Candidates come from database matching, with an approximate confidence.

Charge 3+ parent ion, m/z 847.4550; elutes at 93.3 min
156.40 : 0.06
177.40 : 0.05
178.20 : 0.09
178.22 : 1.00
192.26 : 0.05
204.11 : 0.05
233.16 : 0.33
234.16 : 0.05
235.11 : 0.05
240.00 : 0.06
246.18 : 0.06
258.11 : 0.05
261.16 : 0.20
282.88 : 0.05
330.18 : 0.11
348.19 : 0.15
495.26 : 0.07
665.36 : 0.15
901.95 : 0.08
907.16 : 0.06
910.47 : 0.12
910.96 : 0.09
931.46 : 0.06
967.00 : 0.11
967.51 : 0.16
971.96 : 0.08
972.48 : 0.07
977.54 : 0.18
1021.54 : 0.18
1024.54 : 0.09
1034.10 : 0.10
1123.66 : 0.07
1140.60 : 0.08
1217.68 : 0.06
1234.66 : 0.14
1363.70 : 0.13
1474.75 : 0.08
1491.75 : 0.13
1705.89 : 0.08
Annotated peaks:
246.18,y_2
665.36,y_5
1021.54,y_7
1234.66,y_9
1363.70,y_10
1491.75,y_11
1705.89,y_13
910.47,y_14++
967.00,y_15++
1140.60,y_18++
261.16,b_2
348.19,b_3
495.26,b_4
1474.75,y_11-NH3
901.95,y_14-NH3++
330.18,b_3-H2O
233.16,a_2
235.11,internal FS
967.51,y_15++ isotope
Peptide: IFSFLLNTLQENVNK[GG]YQQVK 0.99
Modifications: a diglycine remnant of ubiquitin on K15 | Elemental formula: C116H182N30O34 | Mass error: -0.1 ppm | Cleavages seen: 12 of 19 | Source protein: Exportin-5 (XPO5, Q9HAV4) | Location: 189-208 | Organism: Homo sapiens | Order taken from the database: I1-F2, T8-L9, N12-V13, N14-K15, Y16-Q18, V19-K20

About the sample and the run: The sample originates from Homo sapiens. Experimental condition: strain: HEK293T; material: cells; genotype: mysterin RING finger mutant (H4014N) overexpression; extract: K-ε-GG ubiquitin remnant peptide enrichment. The digesting enzyme was trypsin. Note that the data were acquired on Orbitrap Fusion Lumos with HCD fragmentation.